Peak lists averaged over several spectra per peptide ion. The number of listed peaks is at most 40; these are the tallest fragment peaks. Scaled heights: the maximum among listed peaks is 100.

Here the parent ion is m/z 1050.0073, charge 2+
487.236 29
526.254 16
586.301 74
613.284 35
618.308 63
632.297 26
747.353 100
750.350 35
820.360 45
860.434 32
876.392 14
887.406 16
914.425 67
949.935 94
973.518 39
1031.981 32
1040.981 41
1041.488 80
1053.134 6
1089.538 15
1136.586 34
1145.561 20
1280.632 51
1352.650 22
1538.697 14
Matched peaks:
- y5, 618.308
- y6 +E, 747.353
- y7 +L, 860.434
- y8 +L, 973.518
- y9 +Y, 1136.586
- y11 +GS, 1280.632
- y18++, 914.425
- y19++ +A, 949.935
- b6, 487.236
- b11, 876.392
- b15, 1352.650
- y11-NH3++, 632.297
- y14-NH3, 1538.697
- b7-H2O, 526.254
- b8-H2O, 613.284
- parent-H2O++, 1040.981
- parent-NH3++, 1041.488
Top hit: SIAGGTGSGMGSYLLETLNDR 0.99
Modifications: none | Backbone bonds with an ion: 10 of 20 | Stretches of unproven order: S1-I2, G4-T6, G7-M10, T17-R21

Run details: Sample: Zea mays. MS2 fragmentation method: CID.